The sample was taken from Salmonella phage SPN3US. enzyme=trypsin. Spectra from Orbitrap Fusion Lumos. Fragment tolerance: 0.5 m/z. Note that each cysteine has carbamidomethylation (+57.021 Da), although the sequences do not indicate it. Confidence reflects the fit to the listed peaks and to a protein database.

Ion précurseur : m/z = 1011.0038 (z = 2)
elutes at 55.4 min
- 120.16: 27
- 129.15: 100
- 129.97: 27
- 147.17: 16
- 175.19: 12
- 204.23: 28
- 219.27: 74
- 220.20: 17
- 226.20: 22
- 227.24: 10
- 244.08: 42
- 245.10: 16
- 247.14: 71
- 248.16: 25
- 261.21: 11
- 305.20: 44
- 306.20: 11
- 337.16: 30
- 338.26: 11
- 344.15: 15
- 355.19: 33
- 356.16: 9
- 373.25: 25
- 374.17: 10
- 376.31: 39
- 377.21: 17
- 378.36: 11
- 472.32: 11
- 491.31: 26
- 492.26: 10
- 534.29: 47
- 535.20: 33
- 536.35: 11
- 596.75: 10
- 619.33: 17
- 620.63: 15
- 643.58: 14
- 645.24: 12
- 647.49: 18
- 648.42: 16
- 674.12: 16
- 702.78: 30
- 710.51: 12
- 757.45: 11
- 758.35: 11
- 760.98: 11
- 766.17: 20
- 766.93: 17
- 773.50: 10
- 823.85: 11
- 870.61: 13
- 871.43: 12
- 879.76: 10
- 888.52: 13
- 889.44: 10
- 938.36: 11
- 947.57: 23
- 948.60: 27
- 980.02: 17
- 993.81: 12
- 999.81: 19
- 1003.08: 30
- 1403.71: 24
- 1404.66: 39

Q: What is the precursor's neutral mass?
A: A neutral mass of 2019.993 Da follows from (m/z − 1.00728) × 2.

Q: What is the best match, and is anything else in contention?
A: FVEDKPGAECQLIGTATGK - 0.99

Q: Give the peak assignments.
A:
mz,ion
147.17,y1 +K
204.23,y2 +G
305.20,y3 +T
534.29,y6 +GTA
647.49,y7 +I
888.52,y9 +QL
766.17,y15^2
247.14,b2 +FV
491.31,b4 +ED
619.33,b5 +K
773.50,b7 +PG
129.15,y1-H2O
870.61,y9-H2O
219.27,a2
376.31,y4 or b3
492.26,b4+i

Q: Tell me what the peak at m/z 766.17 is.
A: The signal at m/z 766.17 corresponds to y15^2, namely the last 15 residues (KPGAECQLIGTATGK), charge 2+.

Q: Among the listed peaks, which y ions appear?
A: y1, y2, y3, y6, y7, y9 and y15.